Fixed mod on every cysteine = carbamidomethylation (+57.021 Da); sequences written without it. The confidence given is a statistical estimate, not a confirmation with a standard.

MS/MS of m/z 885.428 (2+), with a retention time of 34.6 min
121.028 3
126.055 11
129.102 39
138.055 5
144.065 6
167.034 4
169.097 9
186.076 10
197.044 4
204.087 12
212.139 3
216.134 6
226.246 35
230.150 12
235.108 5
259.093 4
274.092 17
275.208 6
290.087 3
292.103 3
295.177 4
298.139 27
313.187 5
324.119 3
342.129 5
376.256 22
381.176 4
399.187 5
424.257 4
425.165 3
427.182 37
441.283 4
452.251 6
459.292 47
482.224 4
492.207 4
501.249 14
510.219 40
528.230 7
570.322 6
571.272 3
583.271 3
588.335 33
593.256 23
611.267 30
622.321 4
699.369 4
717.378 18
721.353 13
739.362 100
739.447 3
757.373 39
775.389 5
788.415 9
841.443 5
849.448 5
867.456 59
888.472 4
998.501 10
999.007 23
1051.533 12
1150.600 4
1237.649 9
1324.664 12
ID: DDSKSSVYLQMNNLR
ID confidence: 90%
Mods: none | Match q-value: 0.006 | Neutral mass: 1768.841 Da
Labelled peaks: 1324.664 (y11); 1051.533 (y8); 1237.649 (y10); 775.389 (y6); 1150.600 (y9); 888.472 (y7)

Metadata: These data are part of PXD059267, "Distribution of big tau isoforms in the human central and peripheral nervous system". The sample originates from Homo sapiens. Enzyme: trypsin. Fragmentation by HCD; spectra measured on Orbitrap Exploris 480.